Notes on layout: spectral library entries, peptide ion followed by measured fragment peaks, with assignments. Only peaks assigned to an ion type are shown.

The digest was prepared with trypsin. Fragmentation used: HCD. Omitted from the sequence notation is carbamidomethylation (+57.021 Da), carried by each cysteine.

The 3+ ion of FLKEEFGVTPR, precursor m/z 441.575
<pre>
120.081:100 "immonium F"
86.097:41 "immonium L/I"
129.102:28 "int(GV-CO)"
84.081:27 "immonium K-NH3"
72.081:27 "immonium V"
70.066:25 "immonium P"
175.119:13 "y1"
74.061:8 "immonium T"
84.045:8 "immonium E-H2O"
529.310:6 "y5"
255.145:6 "y2-NH3"
272.172:6 "y2"
102.055:6 "immonium E"
373.220:5 "y3"
233.165:5 "a2"
158.092:3 "y1-NH3"
112.087:3 "immonium R-NH3"
157.097:3 "int(GV)"
240.134:2 "int(KE-H2O)"
277.118:2 "int(EF)"
472.287:2 "y4"
173.128:2 "int(VT-CO)"
249.123:1 "int(EF-CO)"
205.097:1 "int(FG)"
101.108:1 "immonium K"
676.374:1 "y6"
258.144:1 "int(KE)"
201.124:1 "int(VT)"
</pre>
Assignment confidence: high, 98%

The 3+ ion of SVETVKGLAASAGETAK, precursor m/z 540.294
<pre>
159.113:100 "a2"
129.102:63 "y1-H2O"
147.113:22 "y1"
187.108:19 "b2"
130.086:14 "y1-NH3"
505.261:11 "y5"
663.329:11 "y7"
319.197:10 "y3"
218.150:9 "y2"
201.123:8 "y2-NH3"
975.511:8 "y11"
805.403:8 "y9"
734.369:7 "y8"
576.293:7 "y6"
216.098:6 "int(SAG)"
200.139:5 "y2-H2O"
552.308:5 "y12^2+"
288.119:5 "int(GET)"
</pre>
Assignment confidence: high, 99%

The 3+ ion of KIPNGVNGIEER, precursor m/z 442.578
<pre>
175.119:100 "y1"
433.204:55 "y3"
304.161:41 "y2"
717.350:38 "y6"
102.055:28 "immonium E"
158.092:27 "y1-NH3"
700.327:23 "y6-NH3"
603.312:20 "y5"
112.087:19 "immonium R-NH3"
510.306:15 "b5"
415.193:15 "y3-H2O"
493.277:11 "b5-NH3"
482.307:10 "a5"
287.135:9 "y2-NH3"
242.186:9 "b2"
</pre>
Assignment confidence: fairly high, 90%
Other possibilities: KIPNGVNGLEER (very low, 5%)

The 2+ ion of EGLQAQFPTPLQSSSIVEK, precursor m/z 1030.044
<pre>
339.202:100 "int(PLQ)"
299.171:79 "int(GLQ)"
410.203:73 "b4-H2O"
187.071:72 "b2"
282.144:64 "b3-H2O"
1087.603:46 "y10"
1285.694:45 "y12"
481.242:37 "b5-H2O"
328.160:37 "int(QAQ)"
147.112:34 "y1"
258.145:33 "y2-H2O"
375.222:32 "y3"
169.060:30 "b2-H2O"
276.156:26 "y2"
749.398:25 "y7"
426.235:25 "int(PLQS)"
300.153:18 "b3"
662.372:16 "y6"
499.252:16 "b5"
575.341:14 "y5"
428.212:14 "b4"
440.252:13 "int(TPLQ)"
</pre>
Assignment confidence: high, 99%